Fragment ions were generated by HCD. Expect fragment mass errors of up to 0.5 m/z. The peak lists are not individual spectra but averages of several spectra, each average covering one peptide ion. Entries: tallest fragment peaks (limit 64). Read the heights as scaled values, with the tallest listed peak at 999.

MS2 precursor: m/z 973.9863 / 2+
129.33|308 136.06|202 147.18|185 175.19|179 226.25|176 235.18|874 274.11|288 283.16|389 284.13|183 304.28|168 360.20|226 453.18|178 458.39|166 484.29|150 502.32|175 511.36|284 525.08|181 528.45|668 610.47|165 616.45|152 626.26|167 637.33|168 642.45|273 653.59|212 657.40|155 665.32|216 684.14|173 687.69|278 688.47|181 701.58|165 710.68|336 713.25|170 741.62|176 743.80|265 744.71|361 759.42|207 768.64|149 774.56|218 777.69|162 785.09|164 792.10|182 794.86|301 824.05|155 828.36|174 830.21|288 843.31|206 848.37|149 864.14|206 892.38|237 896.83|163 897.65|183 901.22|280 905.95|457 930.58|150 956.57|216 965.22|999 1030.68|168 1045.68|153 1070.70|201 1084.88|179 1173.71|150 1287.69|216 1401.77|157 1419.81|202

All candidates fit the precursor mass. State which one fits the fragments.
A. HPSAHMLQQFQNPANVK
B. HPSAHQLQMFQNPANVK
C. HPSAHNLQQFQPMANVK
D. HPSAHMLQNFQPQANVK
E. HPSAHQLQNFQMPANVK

Which one? A, HPSAHMLQQFQNPANVK. For the b and y ions, the match counts are 16 for A, 14 for B, 7 for C, 10 for D and 11 for E.

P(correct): 0.99
Fragment ions:
147.18 y1
360.20 y3
528.45 y5
642.45 y6
1045.68 y9
1173.71 y10
905.95 y16^2+
235.18 b2
774.56 b7
1030.68 b9
653.59 b11^2+
1419.81 b12
710.68 b12^2+
794.86 b14^2+
901.22 b16^2+
129.33 y1-H2O
511.36 y5-NH3
304.28 b3-H2O
1287.69 b11-H2O
1401.77 b12-H2O
502.32 a5
965.22 precursor-H2O^2+